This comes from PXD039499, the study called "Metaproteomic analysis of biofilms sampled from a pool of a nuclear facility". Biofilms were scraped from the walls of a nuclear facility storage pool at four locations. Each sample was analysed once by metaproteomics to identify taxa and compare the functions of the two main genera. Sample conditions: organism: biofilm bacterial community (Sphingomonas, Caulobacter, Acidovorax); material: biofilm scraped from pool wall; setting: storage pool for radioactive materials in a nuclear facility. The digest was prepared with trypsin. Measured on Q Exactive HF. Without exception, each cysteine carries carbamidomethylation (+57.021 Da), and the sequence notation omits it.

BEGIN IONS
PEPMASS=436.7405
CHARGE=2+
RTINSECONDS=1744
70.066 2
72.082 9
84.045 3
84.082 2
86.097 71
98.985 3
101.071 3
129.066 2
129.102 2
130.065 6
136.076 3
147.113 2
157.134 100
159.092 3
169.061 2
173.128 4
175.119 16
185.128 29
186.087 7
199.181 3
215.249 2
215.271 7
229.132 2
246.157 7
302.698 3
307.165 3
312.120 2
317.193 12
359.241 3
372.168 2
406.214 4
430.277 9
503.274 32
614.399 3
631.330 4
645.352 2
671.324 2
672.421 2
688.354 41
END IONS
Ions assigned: y1 = 175.119, y2 = 246.157, y3 = 317.193, y4 = 503.274, y5 = 631.330, y6 = 688.354, b2 = 185.128, y2-17 = 229.132, y6-17 = 671.324, a2 = 157.134, int(GQ) = 186.087, int(GQW) = 372.168, Q-17 immonium = 84.045, L/I immonium = 86.097, Q immonium = 101.071, W immonium = 159.092
First choice: ALGQWAAR
Confidence in the match: confident
Not ruled out: none
Mods: none; Precursor error: +0.0 ppm; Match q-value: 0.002; Residues whose order the peaks leave open: A1-L2